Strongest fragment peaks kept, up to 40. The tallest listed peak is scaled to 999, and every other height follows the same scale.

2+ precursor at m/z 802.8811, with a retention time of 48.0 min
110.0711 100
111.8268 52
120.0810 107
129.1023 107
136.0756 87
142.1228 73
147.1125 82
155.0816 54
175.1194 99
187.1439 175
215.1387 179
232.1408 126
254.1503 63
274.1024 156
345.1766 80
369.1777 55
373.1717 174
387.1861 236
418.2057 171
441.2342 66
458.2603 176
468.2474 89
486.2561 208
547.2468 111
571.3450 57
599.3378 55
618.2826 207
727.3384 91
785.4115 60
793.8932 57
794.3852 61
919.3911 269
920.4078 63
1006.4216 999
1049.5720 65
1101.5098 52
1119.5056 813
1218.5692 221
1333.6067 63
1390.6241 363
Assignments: 175.1194 y1 | 187.1439 a2 | 215.1387 b2 | 232.1408 y2 | 254.1503 b3-H2O | 274.1024 int TGD | 369.1777 b4-H2O | 373.1717 int TGDV | 387.1861 b4 | 418.2057 y4 | 458.2603 a5 | 468.2474 b5-H2O | 486.2561 b5 | 547.2468 y5 | 571.3450 a6 | 599.3378 b6 | 618.2826 y6 | 919.3911 y8 | 1006.4216 y9 | 1101.5098 y10-H2O | 1119.5056 y10 | 1218.5692 y11 | 1333.6067 y12 | 1390.6241 y13
Likeliest peptide: LTGDVLSDWAEGEGR
Confidence: 99%
Chemical formula: C68H105N19O26
Calculated monoisotopic mass: 1603.7478 Da
Mass error: -0.1 ppm
Matched intensity: 81%
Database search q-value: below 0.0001
Precursor neutral mass: 1603.748 Da

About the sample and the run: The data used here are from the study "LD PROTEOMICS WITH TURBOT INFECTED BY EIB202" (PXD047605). Sample source (organism): Scophthalmus maximus. Enzymatic digestion was performed using trypsin. Peptides were fragmented with HCD and the spectra were recorded on Q Exactive HF.